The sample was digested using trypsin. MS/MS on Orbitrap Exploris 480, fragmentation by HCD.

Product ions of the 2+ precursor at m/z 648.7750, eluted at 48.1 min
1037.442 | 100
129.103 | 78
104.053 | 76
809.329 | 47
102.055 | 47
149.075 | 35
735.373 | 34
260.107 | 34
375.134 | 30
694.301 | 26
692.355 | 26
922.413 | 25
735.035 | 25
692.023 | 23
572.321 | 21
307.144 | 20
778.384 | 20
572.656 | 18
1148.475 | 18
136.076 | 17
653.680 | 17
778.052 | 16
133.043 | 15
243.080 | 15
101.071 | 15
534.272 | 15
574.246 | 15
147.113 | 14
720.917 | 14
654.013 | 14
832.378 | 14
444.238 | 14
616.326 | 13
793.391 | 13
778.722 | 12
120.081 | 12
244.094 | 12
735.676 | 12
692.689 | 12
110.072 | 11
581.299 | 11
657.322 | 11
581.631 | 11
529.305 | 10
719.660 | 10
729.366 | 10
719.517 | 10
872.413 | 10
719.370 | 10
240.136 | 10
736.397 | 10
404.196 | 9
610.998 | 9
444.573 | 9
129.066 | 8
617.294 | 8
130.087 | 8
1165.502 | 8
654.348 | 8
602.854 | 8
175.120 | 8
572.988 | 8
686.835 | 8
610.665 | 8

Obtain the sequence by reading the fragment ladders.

With a charge of 2+, the precursor at m/z 648.7750 amounts to 1295.535 Da as a neutral molecule.

Stepping through the y ions from the C-terminus, beginning from water plus a proton (19.018):
y1 147.113: +128.095 = K
y2 307.144: +160.031 = C(+57.02)
y(n) 534.272: +227.128 = possibly A + R, or L/I + N, or Q + V (order not shown)
y(n) 694.301: +160.029 = C(+57.02)
y(n) 809.329: +115.028 = D
y(n) 922.413: +113.084 = L/I
y(n) 1037.442: +115.029 = D
y(n) 1165.502: +128.060 = Q
Taking the last y ion from MH+ leaves 131.04 = M

b ions in order from the N-terminus, measured from a proton (1.007):
b2 260.107: +259.100 = possibly C(+57.02) + V, or M + Q (order not shown)
b3 375.134: +115.027 = D

From these steps alone: MQDLDC(+57.02)[gap 227.128]C(+57.02)K. I and L are not distinguished.

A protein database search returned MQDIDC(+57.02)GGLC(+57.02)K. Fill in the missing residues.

GGL accounts for the 227.128 gap (calc. 227.127).
Calculated mass 1295.531 Da; observed 1295.535 Da.

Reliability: 0.99
Fragment ions:
101.07 Q immonium
104.05 M immonium
129.10 y1-18
130.09 y1-17
133.04 C(cam) immonium
147.11 y1
243.08 b2-17
260.11 b2
307.14 y2
375.13 b3
534.27 y5
574.25 y10-18^2
694.30 y6
809.33 y7
922.41 y8
1037.44 y9
1148.48 y10-17
1165.50 y10